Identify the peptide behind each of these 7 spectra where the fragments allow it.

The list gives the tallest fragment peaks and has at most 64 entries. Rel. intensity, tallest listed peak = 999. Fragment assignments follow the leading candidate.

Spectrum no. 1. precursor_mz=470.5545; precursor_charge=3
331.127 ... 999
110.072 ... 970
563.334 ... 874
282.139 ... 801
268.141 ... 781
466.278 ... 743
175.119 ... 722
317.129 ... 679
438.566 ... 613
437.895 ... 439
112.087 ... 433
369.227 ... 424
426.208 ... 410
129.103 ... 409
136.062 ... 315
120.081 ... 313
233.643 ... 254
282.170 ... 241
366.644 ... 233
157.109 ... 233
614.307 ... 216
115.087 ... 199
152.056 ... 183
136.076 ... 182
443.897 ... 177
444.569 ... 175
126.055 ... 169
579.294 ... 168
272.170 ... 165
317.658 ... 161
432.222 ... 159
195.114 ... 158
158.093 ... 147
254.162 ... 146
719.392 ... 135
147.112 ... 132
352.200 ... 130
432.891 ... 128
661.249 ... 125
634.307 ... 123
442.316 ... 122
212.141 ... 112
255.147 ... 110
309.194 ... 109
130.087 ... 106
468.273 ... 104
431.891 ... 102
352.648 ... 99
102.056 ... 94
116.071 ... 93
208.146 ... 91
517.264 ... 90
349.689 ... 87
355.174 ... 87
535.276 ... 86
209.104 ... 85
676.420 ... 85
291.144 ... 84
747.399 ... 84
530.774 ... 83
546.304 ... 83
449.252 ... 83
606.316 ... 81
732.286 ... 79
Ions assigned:
175.119: y1
517.264: y5
614.307: y6
157.109: y1-H2O
158.093: y1-NH3
268.141: b2-NH3
349.689: b6-H3PO4++
437.895: p-H3PO4+++
112.087: immonium R-NH3
Rank 1: RQS[Phospho]TSRPGPMGR, 40% / RQSTS[Phospho]RPGPMGR, 30% / RQST[Phospho]SRPGPMGR, 20%
These differ only in where the modification sits.
Organism: Neurospora crassa

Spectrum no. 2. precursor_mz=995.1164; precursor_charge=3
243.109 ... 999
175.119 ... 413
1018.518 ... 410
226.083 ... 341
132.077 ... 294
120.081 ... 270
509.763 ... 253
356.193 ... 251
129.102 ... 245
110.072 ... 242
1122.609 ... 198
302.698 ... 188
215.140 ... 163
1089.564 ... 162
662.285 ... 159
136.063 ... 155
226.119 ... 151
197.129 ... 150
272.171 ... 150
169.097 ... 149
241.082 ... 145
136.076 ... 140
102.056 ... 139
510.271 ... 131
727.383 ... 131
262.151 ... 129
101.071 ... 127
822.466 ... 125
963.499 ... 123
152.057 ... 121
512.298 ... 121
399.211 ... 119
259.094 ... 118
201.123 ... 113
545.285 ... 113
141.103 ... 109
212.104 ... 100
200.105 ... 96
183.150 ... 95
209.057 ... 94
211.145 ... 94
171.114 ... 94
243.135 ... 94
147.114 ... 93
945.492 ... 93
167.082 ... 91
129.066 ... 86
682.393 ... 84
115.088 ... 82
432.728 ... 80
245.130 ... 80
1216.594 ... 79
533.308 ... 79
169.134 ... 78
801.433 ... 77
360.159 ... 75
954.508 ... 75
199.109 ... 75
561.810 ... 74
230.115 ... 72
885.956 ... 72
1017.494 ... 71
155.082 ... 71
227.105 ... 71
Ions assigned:
175.119: y1
533.308: y5
727.383: y7
432.728: y8++
1018.518: y10
509.763: y10++
1089.564: y11
545.285: y11++
243.109: b2
356.193: b3
885.956: y18-H3PO4++
226.083: b2-NH3
141.103: internal AP-CO
155.082: internal PG
169.097: internal AP
171.114: internal PT-CO
183.150: internal IP-CO
199.109: internal PT
201.123: internal TV
211.145: internal IP
226.119: internal APG
245.130: internal PF
101.071: immonium Q
110.072: immonium H
120.081: immonium F
Rank 1: NQIPTDGHAT[Phospho]PTGS[Phospho]PFIAPGHGHGTVTR, 60% / NQIPTDGHAT[Phospho]PT[Phospho]GSPFIAPGHGHGTVTR, 15% / NQIPT[Phospho]DGHATPTGS[Phospho]PFIAPGHGHGTVTR, 10%
These differ only in where the modification sits.
Organism: Neurospora crassa

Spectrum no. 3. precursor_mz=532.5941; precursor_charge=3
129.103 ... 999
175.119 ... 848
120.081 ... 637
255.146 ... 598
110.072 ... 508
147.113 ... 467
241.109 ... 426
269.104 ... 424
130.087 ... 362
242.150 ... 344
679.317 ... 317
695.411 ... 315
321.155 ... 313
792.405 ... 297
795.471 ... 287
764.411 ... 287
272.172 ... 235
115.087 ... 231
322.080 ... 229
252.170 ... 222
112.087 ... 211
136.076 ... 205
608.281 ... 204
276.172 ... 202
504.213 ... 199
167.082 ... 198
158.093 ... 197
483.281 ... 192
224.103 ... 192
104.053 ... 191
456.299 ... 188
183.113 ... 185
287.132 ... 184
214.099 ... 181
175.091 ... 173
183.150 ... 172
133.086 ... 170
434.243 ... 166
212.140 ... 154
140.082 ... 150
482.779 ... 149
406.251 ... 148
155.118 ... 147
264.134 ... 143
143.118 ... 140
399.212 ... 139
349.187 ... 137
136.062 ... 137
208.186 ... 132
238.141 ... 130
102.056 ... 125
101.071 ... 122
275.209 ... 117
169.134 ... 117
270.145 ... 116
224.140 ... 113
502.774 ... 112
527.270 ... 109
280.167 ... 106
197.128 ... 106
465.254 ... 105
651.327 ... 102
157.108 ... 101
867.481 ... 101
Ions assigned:
175.119: y1
399.212: y3
527.270: y4
264.134: y4++
349.187: y6++
867.481: y8
434.243: y8++
502.774: y9++
157.108: y1-H2O
158.093: y1-NH3
101.071: immonium Q
110.072: immonium H
112.087: immonium R-NH3
Rank 1: [Gln->pyro-Glu]-QTS[Phospho]IVHGIGIQHSR, 45% / [Gln->pyro-Glu]-QT[Phospho]SIVHGIGIQHSR, 45%
These differ only in where the modification sits.
Organism: Neurospora crassa

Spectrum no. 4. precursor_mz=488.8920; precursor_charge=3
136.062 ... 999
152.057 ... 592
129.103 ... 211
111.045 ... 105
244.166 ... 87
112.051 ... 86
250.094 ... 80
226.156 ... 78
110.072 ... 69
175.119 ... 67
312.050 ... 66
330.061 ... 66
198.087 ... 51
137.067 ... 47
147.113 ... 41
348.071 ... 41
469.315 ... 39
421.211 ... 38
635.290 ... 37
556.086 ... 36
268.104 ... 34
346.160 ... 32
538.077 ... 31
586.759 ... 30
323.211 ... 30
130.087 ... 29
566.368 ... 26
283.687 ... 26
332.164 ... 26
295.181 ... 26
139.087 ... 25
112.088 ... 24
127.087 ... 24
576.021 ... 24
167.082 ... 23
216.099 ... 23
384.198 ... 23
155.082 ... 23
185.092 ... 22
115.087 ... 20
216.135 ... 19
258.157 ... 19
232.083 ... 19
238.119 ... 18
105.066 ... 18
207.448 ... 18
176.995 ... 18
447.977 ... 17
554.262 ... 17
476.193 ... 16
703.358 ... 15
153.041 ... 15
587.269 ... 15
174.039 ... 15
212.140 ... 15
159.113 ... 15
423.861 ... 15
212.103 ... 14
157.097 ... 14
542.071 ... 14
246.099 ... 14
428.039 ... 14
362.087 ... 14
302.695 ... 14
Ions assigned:
147.113: y1
244.166: y2
469.315: y4
566.368: y5
283.687: y5++
129.103: y1-H2O
130.087: y1-NH3
226.156: y2-H2O
167.082: b2-H3PO4
476.193: b4-H3PO4
Rank 1: S[Phospho]PKT[Phospho]PGGGGPPKPK, 90%
Modified residues: phosphorylation on S1 and phosphorylation on T4
Calculated mass: 1463.6575 Da
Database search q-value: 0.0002
Organism: Neurospora crassa

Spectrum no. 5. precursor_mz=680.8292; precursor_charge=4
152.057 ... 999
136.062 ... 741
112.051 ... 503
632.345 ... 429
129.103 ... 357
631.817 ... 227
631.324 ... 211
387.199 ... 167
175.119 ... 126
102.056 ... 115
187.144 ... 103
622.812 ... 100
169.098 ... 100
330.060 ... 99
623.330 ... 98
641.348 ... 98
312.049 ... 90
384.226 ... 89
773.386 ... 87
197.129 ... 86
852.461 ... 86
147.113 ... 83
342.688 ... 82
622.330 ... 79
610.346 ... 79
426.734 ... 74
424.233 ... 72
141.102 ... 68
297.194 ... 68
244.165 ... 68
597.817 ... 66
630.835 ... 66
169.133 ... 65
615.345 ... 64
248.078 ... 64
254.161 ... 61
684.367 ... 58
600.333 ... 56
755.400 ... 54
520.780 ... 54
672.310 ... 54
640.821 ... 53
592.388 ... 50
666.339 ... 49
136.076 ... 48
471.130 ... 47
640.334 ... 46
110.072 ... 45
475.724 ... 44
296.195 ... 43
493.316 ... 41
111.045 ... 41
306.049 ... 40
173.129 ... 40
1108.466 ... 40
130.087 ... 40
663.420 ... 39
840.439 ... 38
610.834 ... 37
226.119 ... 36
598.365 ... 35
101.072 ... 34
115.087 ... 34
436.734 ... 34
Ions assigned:
147.113: y1
615.345: y5
475.724: y8++
1108.466: b10
129.103: y1-H2O
130.087: y1-NH3
684.367: y6-H3PO4
342.688: y6-H3PO4++
755.400: y7-H3PO4
852.461: y8-H3PO4
426.734: y8-H3PO4++
384.226: b4-H3PO4
102.056: immonium E
Rank 1: KTAT[Phospho]PAEEAEPAKPVVAPAS[Phospho]PENKK, 80% / KT[Phospho]ATPAEEAEPAKPVVAPAS[Phospho]PENKK, 10%
These differ only in where the modification sits.
Organism: Neurospora crassa

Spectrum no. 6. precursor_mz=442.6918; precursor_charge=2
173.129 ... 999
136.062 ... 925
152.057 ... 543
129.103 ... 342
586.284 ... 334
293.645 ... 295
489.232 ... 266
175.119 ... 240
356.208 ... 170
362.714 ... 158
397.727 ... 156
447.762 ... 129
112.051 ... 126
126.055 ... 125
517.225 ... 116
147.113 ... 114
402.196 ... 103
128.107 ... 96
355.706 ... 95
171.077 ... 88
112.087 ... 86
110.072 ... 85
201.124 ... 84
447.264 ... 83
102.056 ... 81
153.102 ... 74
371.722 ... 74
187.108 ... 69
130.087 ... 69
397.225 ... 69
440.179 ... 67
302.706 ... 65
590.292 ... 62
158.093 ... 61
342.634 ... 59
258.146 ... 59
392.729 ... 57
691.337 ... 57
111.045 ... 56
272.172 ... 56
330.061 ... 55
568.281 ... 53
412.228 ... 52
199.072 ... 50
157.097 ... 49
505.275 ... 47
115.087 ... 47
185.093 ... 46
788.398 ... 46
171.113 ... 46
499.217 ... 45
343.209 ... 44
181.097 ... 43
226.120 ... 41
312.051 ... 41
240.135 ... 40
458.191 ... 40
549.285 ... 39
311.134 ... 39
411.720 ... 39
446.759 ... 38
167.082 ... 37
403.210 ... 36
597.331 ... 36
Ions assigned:
147.113: y1
342.634: y6++
201.124: b2
129.103: y1-H2O
130.087: y1-NH3
258.146: y2-H2O
402.196: y4-H2O
489.232: y5-H3PO4
586.284: y6-H3PO4
293.645: y6-H3PO4++
173.129: a2
102.056: immonium E
Rank 1: SIPS[Phospho]GSEK, 50% / SIPSGS[Phospho]EK, 40%
These differ only in where the modification sits.
Organism: Neurospora crassa

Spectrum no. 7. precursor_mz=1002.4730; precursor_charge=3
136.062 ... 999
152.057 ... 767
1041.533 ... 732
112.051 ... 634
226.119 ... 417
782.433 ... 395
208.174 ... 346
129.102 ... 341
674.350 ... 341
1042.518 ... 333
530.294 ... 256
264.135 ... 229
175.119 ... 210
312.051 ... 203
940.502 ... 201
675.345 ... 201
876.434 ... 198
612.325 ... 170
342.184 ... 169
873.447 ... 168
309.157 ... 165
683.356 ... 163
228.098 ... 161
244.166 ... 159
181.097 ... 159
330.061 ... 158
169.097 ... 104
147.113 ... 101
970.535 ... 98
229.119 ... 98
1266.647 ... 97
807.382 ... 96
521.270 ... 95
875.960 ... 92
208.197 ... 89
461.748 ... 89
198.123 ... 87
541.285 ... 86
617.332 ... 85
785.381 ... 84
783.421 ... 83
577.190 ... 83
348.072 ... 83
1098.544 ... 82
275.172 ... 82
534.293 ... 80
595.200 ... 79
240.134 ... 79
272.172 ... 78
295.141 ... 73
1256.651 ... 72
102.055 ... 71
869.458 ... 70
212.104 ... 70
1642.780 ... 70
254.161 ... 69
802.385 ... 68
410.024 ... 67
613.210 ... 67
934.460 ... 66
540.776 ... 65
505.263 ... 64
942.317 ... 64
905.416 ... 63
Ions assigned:
147.113: y1
275.172: y3
530.294: y6
617.332: y7
674.350: y8
873.447: y10
1041.533: y12
521.270: y12++
1266.647: y14
342.184: b3
541.285: b5
612.325: b6
683.356: b7
782.433: b8
869.458: b9
940.502: b10
1256.651: b14
129.102: y1-H2O
785.381: y9-NH3
675.345: y15-H3PO4++
461.748: b10-H2O++
505.263: b11-H2O++
540.776: b12-H2O++
240.134: internal PAA
Rank 1: RGQQAAAVSASASASGSAT[Phospho]PQPAAQGSGPTGAK, 65% / RGQQAAAVSAS[Phospho]ASASGSATPQPAAQGSGPTGAK, 25%
These differ only in where the modification sits.
Organism: Neurospora crassa

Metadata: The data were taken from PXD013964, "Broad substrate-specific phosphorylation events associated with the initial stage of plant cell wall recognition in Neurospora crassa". Material from Neurospora crassa was analysed. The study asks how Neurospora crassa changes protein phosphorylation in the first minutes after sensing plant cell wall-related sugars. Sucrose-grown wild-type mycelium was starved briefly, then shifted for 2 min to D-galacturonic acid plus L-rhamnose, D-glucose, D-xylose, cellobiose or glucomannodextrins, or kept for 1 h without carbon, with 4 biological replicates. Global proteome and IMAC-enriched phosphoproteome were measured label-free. The peptides come from proteins digested with trypsin. The measurements were made on Q Exactive.